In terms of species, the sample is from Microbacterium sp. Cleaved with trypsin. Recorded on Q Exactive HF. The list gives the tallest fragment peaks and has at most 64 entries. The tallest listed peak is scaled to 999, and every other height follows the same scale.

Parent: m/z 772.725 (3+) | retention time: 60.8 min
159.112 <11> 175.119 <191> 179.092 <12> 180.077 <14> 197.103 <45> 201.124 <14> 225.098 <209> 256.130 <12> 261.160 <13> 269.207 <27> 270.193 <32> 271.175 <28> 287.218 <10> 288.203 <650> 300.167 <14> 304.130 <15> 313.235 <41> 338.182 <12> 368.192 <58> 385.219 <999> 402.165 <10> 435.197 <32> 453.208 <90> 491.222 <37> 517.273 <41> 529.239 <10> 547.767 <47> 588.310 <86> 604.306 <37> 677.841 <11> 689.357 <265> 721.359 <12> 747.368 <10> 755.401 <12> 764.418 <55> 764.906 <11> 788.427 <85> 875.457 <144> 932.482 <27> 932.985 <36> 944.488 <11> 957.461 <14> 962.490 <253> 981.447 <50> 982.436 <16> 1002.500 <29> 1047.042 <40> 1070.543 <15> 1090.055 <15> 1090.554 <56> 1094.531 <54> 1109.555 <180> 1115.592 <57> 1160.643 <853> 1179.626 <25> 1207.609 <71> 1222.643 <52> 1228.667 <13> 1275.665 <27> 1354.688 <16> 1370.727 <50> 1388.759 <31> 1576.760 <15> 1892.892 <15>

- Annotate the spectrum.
  175.119 -> y1, 288.203 -> y2, 517.273 -> y4, 588.310 -> y5, 689.357 -> y6, 788.427 -> y7, 875.457 -> y8, 962.490 -> y9, 1109.555 -> y10, 1222.643 -> y11, 932.482 -> y16^2, 1090.055 -> y19^2, 225.098 -> b2, 338.182 -> b3, 453.208 -> b4, 981.447 -> b8, 491.222 -> b8^2, 1094.531 -> b9, 547.767 -> b9^2, 1207.609 -> b10, 604.306 -> b10^2, 677.841 -> b11^2, 721.359 -> b12^2, 271.175 -> y2-17, 385.219 -> y3-18, 944.488 -> y9-18, 435.197 -> b4-18, 197.103 -> a2, 201.124 -> internal SL, 261.160 -> internal LF, 402.165 -> internal TAND, 529.239 -> internal QRDE, 932.985 -> y16^2+i

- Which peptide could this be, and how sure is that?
  - HSLDQRDEILFSSVTANDIR: 0.99
Probably co-isolated: RLDPSSQFALIAAR, 2+, precursor 772.93. Ions: 270.193 -> b2, 1002.500 -> b9, 1160.643 -> y11, 1228.667 -> b11, 1275.665 -> y12, 1388.759 -> y13